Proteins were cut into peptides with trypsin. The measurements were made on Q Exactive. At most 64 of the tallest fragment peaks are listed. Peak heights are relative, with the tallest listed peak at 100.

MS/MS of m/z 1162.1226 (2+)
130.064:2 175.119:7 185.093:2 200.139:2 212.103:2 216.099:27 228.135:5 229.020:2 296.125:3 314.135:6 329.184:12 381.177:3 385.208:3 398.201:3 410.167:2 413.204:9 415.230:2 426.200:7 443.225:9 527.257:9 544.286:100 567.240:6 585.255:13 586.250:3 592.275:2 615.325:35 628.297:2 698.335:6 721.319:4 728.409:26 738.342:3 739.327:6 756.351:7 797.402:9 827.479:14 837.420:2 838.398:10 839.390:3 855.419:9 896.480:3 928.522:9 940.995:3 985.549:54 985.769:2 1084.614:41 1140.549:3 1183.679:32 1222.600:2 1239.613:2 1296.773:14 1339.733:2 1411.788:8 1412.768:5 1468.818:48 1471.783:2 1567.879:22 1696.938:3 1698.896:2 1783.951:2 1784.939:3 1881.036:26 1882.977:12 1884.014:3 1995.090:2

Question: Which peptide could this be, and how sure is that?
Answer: TNLNPSEVGDIVVGTVLAPGSQR
Confidence: 99%

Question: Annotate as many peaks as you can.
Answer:
ion	m/z
y1	175.119
internal PS	185.093
internal NL-CO	200.139
internal NP	212.103
b2	216.099
internal NL	228.135
internal PSE-H2O	296.125
internal PSE	314.135
b3	329.184
internal VGDI	385.208
internal PSEV	413.204
a4	415.230
b4-NH3	426.200
b4	443.225
y5-NH3	527.257
y5	544.286
internal PSEVGD	585.255
y6	615.325
y7	728.409
b7-H2O	738.342
b7-NH3	739.327
b7	756.351
y8	827.479
b8-H2O	837.420
b8-NH3	838.398
b8	855.419
y9	928.522
y19++	940.995
y10	985.549
y11	1084.614
b11	1140.549
y12	1183.679
b12-NH3	1222.600
b12	1239.613
y13	1296.773
y14	1411.788
y15	1468.818
y16	1567.879
y17	1696.938
y18	1783.951
y19	1881.036
y20	1995.090

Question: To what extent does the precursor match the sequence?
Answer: Using the theoretical m/z of 1162.1162, one obtains an error of +5.5 ppm.

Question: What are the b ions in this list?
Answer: b2, b3, b4, b7, b8, b11 and b12.

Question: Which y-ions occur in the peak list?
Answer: y1, y5, y6, y7, y8, y9, y10, y11, y12, y13, y14, y15, y16, y17, y18, y19 and y20.

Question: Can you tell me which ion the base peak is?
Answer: The identity of the m/z 544.286 peak is y5: the last 5 residues (PGSQR), charge 1+.